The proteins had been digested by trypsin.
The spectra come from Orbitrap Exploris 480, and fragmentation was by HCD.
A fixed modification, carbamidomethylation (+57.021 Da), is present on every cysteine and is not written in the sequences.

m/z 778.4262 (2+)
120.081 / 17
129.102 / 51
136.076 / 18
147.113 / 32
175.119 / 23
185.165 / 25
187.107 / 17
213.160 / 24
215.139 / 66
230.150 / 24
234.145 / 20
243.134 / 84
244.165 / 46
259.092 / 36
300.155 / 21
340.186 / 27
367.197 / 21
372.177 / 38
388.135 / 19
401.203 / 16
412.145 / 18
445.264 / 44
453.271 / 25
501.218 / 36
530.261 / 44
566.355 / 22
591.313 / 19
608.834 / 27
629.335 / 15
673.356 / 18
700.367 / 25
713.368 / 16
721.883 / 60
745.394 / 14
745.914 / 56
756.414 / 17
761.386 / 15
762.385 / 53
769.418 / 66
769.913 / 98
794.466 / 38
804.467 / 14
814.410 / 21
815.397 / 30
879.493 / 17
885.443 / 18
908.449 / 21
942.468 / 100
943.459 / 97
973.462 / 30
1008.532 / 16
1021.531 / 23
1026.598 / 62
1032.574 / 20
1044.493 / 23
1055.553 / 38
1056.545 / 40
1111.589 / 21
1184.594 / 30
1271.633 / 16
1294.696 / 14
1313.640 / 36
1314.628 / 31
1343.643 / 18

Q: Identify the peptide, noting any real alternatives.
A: IPEILLDTTDRNR (0.99)

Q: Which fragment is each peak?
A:
  175.119 y1
  445.264 y3
  762.385 y6
  608.834 y10^2
  673.356 y11^2
  721.883 y12^2
  340.186 b3
  453.271 b4
  566.355 b5
  794.466 b7
  1111.589 b10
  973.462 y8-NH3
  713.368 y12-NH3^2
  769.418 p-H2O^2
  769.913 p-NH3^2
Likely interfering peptide: IEEELGANAVYGYK, 2+, precursor 778.38. Ions: y1 147.113, b2 243.134, y3 367.197, b3 372.177, b4 501.218, y4 530.261, y6 700.367, y7 814.410, y8 885.443, y9 942.468, y10 1055.553, y11 1184.594, y12 1313.640